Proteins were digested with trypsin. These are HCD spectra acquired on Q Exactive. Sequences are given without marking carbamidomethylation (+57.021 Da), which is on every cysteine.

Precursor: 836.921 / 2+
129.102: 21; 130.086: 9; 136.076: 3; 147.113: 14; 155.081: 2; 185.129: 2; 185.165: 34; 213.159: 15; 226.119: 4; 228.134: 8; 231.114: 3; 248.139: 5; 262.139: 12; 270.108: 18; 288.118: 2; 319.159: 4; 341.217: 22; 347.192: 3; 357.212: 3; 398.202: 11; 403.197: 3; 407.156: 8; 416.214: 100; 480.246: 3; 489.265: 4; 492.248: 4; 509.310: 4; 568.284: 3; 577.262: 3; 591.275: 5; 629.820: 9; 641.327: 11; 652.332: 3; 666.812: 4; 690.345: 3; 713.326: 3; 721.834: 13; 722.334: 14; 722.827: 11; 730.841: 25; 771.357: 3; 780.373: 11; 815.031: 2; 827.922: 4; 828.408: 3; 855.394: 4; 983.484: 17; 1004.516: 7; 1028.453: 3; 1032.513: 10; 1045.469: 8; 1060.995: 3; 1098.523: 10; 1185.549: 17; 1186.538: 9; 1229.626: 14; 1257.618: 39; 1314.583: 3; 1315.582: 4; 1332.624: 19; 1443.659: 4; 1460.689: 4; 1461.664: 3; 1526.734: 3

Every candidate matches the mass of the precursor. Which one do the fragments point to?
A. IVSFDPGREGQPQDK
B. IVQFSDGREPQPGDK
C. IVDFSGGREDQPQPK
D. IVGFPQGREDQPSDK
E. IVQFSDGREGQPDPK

(B)
The b and y ion matches total 7 for A, 20 for B, 6 for C, 7 for D and 16 for E.

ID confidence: almost certain
Labelled peaks: 416.214: y4, 1257.618: b11, 185.165: a2, 730.841: y13++, 341.217: b3, 129.102: y1-H2O, 1332.624: y12, 270.108: internal PGD, 1185.549: y11, 983.484: y9, 213.159: b2, 722.334: y13-NH3++, 1229.626: a11, 147.113: y1, 721.834: y13-H2O++, 262.139: y2, 398.202: y4-H2O, 780.373: y14++, 641.327: y6, 1098.523: y10, 1032.513: b9, 130.086: y1-NH3, 228.134: internal VQ, 407.156: internal FSDG, 1004.516: a9, 1315.582: y12-NH3, 827.922: p-H2O++, 492.248: y9++, 1443.659: y13-NH3, 319.159: y3, 1460.689: y13, 226.119: internal PQ, 666.812: y12++, 690.345: b6, 1526.734: b14, 828.408: p-NH3++, 771.357: y14-H2O++, 155.081: internal PG